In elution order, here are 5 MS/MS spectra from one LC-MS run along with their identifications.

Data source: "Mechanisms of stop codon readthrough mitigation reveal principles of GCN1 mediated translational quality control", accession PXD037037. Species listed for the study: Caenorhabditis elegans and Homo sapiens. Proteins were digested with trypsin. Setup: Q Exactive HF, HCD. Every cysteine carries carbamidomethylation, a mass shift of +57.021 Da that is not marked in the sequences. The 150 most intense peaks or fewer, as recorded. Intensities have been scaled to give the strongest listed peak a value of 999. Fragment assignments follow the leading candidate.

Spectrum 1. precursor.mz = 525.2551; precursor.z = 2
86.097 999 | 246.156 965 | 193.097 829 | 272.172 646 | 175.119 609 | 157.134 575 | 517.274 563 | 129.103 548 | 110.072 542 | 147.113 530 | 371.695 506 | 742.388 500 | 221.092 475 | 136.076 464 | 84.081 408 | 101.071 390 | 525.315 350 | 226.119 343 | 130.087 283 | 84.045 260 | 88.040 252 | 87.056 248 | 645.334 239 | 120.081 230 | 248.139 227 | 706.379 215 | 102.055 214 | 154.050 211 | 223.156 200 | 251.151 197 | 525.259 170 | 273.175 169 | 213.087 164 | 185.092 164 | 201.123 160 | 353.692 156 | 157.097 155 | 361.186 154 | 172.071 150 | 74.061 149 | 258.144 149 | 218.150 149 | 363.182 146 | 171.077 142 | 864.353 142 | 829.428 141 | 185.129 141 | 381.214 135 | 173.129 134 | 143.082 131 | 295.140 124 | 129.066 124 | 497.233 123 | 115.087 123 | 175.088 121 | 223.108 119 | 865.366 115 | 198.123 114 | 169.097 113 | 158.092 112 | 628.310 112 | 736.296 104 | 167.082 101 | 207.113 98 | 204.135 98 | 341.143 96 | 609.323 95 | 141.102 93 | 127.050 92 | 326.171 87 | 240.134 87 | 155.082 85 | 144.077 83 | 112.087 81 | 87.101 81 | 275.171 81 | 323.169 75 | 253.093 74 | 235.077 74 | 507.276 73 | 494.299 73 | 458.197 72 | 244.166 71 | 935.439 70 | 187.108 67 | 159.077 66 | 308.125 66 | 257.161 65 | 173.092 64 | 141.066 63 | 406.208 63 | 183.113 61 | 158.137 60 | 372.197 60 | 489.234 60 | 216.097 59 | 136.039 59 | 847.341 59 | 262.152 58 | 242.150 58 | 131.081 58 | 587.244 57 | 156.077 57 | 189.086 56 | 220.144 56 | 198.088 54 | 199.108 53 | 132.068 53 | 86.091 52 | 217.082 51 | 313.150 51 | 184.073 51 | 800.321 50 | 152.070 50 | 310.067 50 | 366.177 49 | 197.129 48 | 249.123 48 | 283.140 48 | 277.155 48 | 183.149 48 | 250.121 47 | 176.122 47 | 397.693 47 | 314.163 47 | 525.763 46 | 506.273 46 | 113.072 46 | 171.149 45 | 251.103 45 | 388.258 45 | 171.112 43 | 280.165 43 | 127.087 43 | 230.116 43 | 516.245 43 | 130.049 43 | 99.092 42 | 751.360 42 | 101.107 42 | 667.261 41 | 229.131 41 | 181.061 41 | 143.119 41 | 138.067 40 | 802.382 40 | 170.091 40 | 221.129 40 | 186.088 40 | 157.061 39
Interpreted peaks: y1 +R (175.119), y2 +A (246.156), y3 +D (361.186), y5 +GV (517.274), y6 +Q (645.334), y6(2+) (323.169), y7 +P (742.388), y7(2+) (371.695), y8 +S (829.428), b2 +GY (221.092), b3 +S (308.125), y1-17 (158.092), y2-17 (229.131), y6-17 (628.310), y6-18(2+) (314.163), y7-17(2+) (363.182), y8-18(2+) (406.208), a2 (193.097), prec-18(2+) (516.245), prec(2+) (525.259), int. PQG (283.140), int. SPQ-18 (295.140), int. SPQ (313.150), int. PQGVD (497.233), immonium Q-17 (84.045), immonium D (88.040), immonium Q (101.071), immonium R-17 (112.087), immonium Y (136.076), y1 M+1 (176.122), y7(2+) M+1 (372.197), prec(2+) M+1 (525.763)
Top hit: GYSPQGVDAR [99%]
Elemental formula: C44H68N14O16; Bonds covered: 7 of 9; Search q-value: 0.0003; Stretches of unproven order: G1-Y2, G6-V7

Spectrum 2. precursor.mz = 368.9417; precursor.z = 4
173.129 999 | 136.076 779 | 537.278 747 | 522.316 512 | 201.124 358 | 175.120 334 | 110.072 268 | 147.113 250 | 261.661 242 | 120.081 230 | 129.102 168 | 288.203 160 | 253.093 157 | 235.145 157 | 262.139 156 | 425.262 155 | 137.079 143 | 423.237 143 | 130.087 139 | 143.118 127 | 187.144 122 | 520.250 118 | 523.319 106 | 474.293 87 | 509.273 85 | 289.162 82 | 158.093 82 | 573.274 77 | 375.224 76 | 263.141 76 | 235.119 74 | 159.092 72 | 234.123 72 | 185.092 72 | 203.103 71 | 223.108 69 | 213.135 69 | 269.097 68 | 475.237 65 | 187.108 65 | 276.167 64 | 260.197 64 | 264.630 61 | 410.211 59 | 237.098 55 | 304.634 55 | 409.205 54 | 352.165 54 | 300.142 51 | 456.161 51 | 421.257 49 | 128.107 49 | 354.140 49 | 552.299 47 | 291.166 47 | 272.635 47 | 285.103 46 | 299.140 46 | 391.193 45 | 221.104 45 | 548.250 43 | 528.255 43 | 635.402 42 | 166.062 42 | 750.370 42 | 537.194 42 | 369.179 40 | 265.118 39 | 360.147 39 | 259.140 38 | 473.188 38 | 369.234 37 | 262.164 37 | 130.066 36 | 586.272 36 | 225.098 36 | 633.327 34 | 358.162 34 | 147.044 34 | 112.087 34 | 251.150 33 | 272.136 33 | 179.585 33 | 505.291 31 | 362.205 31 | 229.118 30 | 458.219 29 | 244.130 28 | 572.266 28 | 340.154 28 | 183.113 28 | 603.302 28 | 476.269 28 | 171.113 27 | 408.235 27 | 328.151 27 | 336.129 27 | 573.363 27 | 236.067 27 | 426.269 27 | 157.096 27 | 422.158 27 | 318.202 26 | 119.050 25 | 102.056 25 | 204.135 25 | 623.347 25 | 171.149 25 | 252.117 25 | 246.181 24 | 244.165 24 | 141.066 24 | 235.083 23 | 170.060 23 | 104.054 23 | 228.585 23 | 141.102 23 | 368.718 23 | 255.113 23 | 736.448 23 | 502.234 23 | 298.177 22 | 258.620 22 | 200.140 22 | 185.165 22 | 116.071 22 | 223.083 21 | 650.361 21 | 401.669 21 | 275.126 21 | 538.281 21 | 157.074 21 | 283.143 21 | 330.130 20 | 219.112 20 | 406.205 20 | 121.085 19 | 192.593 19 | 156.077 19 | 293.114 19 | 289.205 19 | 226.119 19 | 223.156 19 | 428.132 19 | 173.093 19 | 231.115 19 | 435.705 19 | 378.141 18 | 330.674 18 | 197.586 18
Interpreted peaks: y1 +R (175.120), y2 +L (288.203), y3 +H (425.262), y3(2+) (213.135), y4 +P (522.316), y4(2+) (261.661), y5 +I (635.402), y5(2+) (318.202), y6 +T (736.448), b2 +M(+15.99)H (285.103), b3 +H (422.158), b4 +D (537.194), b4(2+) (269.097), y1-17 (158.093), y3-17 (408.235), y4-17 (505.291), b2-64 (221.104), b3-64 (358.162), b4-64 (473.188), b6-18(2+) (360.147), int. HDV (352.165), immonium M (104.054), immonium H (110.072), immonium R-17 (112.087), y4(2+) M+1 (262.164), y2 M+1 (289.205), y3 M+1 (426.269), y4 M+1 (523.319)
Top hit: M(+15.99)HHDVTTIPHLR [99%]
Elemental formula: C63H101N21O18S; Bonds covered: 9 of 11; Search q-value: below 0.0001; Stretches of unproven order: M1-H2, V5-T6

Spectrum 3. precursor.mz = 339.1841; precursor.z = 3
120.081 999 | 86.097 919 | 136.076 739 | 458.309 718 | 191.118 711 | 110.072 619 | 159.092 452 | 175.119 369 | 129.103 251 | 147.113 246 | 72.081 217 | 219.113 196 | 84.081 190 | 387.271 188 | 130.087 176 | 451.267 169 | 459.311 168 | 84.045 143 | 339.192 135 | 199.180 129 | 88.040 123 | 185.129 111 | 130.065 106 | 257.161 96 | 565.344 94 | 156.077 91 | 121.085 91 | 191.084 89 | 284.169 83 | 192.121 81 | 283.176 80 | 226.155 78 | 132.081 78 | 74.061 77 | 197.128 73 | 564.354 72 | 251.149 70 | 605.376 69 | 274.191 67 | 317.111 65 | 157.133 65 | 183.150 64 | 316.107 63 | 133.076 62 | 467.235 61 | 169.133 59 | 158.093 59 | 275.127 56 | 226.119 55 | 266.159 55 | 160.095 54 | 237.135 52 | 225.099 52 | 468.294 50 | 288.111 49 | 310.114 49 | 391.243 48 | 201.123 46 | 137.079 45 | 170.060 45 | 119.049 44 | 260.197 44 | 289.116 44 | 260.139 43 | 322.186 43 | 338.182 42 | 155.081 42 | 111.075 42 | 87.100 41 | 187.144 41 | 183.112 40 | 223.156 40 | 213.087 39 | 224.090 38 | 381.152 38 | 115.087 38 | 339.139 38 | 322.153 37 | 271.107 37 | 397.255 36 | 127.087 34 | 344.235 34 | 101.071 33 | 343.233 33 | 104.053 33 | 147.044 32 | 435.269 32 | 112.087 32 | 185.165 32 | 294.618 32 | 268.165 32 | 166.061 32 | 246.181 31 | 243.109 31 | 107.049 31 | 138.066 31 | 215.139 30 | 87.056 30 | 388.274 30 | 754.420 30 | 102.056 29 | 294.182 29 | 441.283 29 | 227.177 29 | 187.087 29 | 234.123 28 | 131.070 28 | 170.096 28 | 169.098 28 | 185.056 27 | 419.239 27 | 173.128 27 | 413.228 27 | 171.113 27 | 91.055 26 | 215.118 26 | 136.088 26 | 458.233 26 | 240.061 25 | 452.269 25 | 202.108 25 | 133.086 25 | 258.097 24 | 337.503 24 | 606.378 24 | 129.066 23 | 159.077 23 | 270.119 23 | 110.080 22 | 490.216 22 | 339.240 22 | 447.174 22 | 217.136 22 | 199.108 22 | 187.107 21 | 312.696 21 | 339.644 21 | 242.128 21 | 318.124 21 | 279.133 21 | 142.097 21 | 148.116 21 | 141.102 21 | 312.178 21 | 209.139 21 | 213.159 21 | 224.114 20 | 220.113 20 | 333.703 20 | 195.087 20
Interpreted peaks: y1 +K (147.113), y1(2+) (74.061), y2 +H (284.169), y3 +L (397.255), y4 +A (468.294), y5 +P (565.344), y5(2+) (283.176), y6(2+) +T (333.703), y1-18 (129.103), y1-17 (130.087), y2-18 (266.159), y4-17 (451.267), a2 (322.153), int. ALH (322.186), int. PALH (419.239), immonium K-17 (84.081), immonium L/I (86.097), immonium H (110.072), immonium Y (136.076), immonium W (159.092), immonium L/I M+1 (87.100), immonium H M+1 (111.075), immonium Y M+1 (137.079), y1 M+1 (148.116), immonium W M+1 (160.095), y4-17 M+1 (452.269)
Top hit: YWTPALHK [98%]
Elemental formula: C50H70N12O11; Bonds covered: 6 of 7; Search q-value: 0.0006; Stretches of unproven order: Y1-W2

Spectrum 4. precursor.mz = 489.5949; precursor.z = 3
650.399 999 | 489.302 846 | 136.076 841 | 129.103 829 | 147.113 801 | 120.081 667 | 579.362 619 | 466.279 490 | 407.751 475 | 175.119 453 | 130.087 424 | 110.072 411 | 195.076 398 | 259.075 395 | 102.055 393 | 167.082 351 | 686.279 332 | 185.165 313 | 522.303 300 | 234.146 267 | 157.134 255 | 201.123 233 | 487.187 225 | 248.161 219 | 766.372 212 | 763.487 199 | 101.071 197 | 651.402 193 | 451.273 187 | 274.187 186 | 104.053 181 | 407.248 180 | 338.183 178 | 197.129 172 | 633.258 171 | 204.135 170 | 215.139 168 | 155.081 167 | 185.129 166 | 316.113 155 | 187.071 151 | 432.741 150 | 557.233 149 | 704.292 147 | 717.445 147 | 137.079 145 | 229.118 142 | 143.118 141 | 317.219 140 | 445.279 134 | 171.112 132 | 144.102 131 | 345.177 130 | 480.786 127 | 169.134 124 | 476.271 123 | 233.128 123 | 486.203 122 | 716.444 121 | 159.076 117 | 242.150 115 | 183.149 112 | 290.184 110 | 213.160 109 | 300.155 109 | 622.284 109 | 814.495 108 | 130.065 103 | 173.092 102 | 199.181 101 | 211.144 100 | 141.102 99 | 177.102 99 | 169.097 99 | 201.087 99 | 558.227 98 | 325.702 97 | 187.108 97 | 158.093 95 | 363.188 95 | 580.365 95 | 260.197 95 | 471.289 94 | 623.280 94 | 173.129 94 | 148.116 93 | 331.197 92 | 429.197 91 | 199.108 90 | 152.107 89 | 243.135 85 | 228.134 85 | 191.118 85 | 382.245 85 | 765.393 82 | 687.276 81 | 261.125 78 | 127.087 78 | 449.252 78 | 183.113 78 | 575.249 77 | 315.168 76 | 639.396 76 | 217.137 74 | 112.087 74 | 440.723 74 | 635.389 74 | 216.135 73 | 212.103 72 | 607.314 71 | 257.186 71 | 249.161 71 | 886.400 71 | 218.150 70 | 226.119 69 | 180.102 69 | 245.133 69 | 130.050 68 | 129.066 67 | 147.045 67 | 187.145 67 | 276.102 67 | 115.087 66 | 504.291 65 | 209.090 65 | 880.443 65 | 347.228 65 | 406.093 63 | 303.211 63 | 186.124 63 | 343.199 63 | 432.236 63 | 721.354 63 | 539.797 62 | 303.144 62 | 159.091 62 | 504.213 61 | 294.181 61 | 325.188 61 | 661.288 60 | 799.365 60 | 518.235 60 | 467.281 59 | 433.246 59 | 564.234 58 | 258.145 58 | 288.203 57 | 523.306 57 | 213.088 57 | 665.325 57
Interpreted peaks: y1 +K (147.113), y2 +R (303.211), y3 +Y (466.279), y4 +I (579.362), y4(2+) (290.184), y5 +A (650.399), y5(2+) (325.702), y6 +I (763.487), y6(2+) (382.245), y9(2+) +DAE (539.797), b2 +QM(+15.99) (276.102), b4 +LD (504.213), b5 +A (575.249), b6 +E (704.292), y1-18 (129.103), y1-17 (130.087), y3-17 (449.252), b2-64 (212.103), b2-17 (259.075), b3-64 (325.188), b4-18 (486.203), b4-17 (487.187), b5-17 (558.227), b6-18 (686.279), b7-18 (799.365), a1 (101.071), int. LDA (300.155), int. DAE (316.113), int. LDAE (429.197), int. AIYR (504.291), immonium E (102.055), immonium M (104.053), immonium R-17 (112.087), immonium Y (136.076), immonium Y M+1 (137.079), y1 M+1 (148.116), y3 M+1 (467.281), y4 M+1 (580.365), y5 M+1 (651.402)
Top hit: QM(+15.99)LDAEIAIYRK [99%]
Elemental formula: C64H107N17O20S; Bonds covered: 10 of 11; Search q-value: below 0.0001; Stretches of unproven order: Q1-M2

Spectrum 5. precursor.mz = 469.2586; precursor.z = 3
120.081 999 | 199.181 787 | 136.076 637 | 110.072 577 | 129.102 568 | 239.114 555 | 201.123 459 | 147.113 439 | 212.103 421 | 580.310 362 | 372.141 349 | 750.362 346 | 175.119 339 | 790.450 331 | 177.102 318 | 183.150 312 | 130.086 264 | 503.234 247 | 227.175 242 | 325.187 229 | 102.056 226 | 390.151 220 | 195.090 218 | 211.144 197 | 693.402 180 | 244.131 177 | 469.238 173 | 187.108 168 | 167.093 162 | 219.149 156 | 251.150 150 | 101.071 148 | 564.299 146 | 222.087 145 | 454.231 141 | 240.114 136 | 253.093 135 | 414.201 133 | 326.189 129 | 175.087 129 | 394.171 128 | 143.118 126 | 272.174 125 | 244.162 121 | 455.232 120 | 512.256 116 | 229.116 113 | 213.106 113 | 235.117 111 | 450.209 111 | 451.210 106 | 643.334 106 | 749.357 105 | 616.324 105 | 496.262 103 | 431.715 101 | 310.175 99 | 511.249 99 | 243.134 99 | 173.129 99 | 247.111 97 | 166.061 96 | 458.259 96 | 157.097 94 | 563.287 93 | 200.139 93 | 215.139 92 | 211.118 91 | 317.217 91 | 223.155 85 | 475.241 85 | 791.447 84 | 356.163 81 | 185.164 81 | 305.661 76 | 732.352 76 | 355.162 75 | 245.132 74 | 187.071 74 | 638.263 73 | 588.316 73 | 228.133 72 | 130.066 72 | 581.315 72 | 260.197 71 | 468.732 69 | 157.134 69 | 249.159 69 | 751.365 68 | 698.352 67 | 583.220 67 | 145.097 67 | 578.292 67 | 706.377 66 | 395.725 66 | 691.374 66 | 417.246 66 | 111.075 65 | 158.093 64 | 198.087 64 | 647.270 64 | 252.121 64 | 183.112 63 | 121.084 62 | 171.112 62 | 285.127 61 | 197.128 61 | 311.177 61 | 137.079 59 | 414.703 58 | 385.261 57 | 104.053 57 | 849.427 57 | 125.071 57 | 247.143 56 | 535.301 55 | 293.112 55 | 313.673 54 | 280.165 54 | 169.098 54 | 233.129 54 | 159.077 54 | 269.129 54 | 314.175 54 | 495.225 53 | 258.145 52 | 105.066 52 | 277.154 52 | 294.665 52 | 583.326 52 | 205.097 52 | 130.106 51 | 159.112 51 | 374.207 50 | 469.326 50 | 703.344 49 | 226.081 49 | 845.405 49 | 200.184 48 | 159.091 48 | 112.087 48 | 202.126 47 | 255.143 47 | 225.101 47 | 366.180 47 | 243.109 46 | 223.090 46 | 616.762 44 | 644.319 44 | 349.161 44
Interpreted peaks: y1 +R (175.119), y3 +LE (417.246), y4 +Y (580.310), y5 +L (693.402), y6 +P (790.450), y6(2+) (395.725), b2 +HD (253.093), b3 +H (390.151), b4 +L (503.234), b4(2+) (252.121), b5 +L (616.324), y1-17 (158.093), y4-17 (563.287), b3-18 (372.141), a2 (225.101), a4 (475.241), int. DHL (366.180), int. PLY (374.207), immonium E (102.056), immonium H (110.072), immonium R-17 (112.087), immonium Y (136.076), immonium H M+1 (111.075), immonium Y M+1 (137.079), y4 M+1 (581.315), y6 M+1 (791.447)
Top hit: HDHLLPLYLER [99%]
Elemental formula: C65H100N18O17; Bonds covered: 8 of 10; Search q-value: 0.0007; Stretches of unproven order: H1-D2, L9-E10